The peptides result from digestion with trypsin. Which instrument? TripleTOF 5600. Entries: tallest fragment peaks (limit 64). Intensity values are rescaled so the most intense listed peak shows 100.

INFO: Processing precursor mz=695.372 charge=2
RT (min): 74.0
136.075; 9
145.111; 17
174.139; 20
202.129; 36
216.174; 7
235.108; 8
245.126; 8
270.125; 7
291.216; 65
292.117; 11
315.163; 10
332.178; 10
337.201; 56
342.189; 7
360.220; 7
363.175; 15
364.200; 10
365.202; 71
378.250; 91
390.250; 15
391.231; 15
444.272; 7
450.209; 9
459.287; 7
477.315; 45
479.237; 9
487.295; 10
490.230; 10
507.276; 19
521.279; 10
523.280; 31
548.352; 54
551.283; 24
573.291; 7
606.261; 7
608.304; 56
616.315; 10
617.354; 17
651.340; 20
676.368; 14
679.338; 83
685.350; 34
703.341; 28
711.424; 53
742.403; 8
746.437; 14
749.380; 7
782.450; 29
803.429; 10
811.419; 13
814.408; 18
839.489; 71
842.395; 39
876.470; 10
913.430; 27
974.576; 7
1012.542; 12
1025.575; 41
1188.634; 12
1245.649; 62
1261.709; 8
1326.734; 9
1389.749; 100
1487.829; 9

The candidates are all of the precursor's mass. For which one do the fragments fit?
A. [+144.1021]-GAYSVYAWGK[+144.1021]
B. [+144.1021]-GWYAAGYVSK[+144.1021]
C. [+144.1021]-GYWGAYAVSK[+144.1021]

[+144.1021]-GYWGAYAVSK[+144.1021], candidate C. Matched b and y ions stand at 3 for A, 8 for B and 14 for C.

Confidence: 0.99
Fragment assignments: [(291.216, "y1"), (378.250, "y2"), (477.315, "y3"), (548.352, "y4"), (711.424, "y5"), (782.450, "y6"), (839.489, "y7"), (1025.575, "y8"), (1188.634, "y9"), (202.129, "b1"), (365.202, "b2"), (551.283, "b3"), (608.304, "b4"), (679.338, "b5"), (842.395, "b6"), (913.430, "b7"), (174.139, "a1"), (337.201, "a2"), (523.280, "a3"), (651.340, "a5"), (814.408, "a6"), (1389.749, "precursor"), (235.108, "int AY"), (136.075, "immonium Y"), (145.111, "cleaved tag")]